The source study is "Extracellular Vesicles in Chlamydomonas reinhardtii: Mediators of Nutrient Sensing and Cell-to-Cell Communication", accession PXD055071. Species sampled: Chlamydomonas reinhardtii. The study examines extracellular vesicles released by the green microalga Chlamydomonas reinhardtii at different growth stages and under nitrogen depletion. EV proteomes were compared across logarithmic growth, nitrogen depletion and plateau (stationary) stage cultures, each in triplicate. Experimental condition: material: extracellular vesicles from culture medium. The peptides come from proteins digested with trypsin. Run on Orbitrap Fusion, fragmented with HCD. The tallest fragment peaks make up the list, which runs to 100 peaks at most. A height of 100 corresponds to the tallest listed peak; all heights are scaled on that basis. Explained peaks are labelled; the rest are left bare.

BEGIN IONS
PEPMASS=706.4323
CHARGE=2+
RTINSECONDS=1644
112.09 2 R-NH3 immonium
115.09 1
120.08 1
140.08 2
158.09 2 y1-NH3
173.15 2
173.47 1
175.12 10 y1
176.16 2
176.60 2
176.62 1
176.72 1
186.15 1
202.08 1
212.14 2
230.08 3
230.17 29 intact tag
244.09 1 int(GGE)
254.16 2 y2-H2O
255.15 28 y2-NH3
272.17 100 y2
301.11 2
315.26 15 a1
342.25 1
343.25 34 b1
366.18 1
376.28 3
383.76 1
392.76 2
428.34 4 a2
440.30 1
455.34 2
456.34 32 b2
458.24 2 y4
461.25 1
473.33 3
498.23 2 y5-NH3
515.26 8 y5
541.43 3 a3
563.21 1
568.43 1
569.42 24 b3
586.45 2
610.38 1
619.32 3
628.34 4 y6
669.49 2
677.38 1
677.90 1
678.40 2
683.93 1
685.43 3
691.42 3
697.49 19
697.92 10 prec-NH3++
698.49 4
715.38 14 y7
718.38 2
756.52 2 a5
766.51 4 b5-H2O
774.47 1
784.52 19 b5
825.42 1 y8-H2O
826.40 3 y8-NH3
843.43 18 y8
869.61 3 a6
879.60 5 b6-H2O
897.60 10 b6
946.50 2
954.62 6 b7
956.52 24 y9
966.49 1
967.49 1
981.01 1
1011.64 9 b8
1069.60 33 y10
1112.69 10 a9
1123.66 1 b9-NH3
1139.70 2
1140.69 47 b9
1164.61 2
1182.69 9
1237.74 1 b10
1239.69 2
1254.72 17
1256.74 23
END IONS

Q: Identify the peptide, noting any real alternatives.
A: [+229.1629]-LLLQSIGGEPR (good, 90%)

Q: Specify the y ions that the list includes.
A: y1, y2, y4, y5, y6, y7, y8, y9 and y10.

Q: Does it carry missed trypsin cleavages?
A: None present.

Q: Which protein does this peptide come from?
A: Uncharacterized protein (CHLRE_06g268800v5, A0A2K3DN83), residues 493 to 503 (shared; other genes: 1).

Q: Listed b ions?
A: b1, b2, b3, b5, b6, b7, b8, b9 and b10.